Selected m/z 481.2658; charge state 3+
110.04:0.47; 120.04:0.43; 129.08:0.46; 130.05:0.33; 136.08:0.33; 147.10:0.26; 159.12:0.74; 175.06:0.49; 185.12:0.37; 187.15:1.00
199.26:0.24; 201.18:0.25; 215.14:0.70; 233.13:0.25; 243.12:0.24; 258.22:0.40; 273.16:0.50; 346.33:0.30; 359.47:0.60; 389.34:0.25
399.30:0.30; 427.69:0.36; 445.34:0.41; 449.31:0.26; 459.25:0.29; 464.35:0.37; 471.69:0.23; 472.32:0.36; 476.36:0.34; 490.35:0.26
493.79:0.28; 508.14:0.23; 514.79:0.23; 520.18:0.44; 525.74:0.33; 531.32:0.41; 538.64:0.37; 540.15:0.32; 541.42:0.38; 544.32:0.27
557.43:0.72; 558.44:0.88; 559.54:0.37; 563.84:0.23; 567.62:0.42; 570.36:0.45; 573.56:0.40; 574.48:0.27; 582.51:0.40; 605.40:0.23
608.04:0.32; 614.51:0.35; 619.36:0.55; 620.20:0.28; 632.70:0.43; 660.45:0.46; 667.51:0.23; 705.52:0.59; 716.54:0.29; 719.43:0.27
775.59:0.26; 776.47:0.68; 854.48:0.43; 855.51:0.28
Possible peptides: {"LTM[+15.9949]LLGHSTLPSR": "99%"}
Chemical formula: C62H108N18O19S | Calculated monoisotopic mass: 1440.7759 Da | Intensity explained: 26% | Backbone bonds with an ion: 8 of 12 | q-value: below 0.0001 | Organism: Toxoplasma gondii | Measured neutral mass: 1440.776 Da | Order not shown by the fragments: L1-T2, M3-L5, P11-S12
Peak annotations: y1 +R at 175.06; y3 +PS at 359.47; y4 +L at 472.32; y5 +T at 573.56; y6 +S at 660.45; y7++ +H at 399.30; y8 +G at 854.48; y8++ at 427.69; y11++ +M[+15.9949]LL at 614.51; b2 +LT at 215.14; y11-H2O++ at 605.40; a2 at 187.15; imm. H at 110.04; y8 isotope at 855.51

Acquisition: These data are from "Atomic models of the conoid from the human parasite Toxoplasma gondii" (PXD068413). The specimen is from Toxoplasma gondii. The sample was digested using trypsin. What were the spectra measured on? Orbitrap Eclipse. MS2 resolution: low (0.5 m/z tolerance).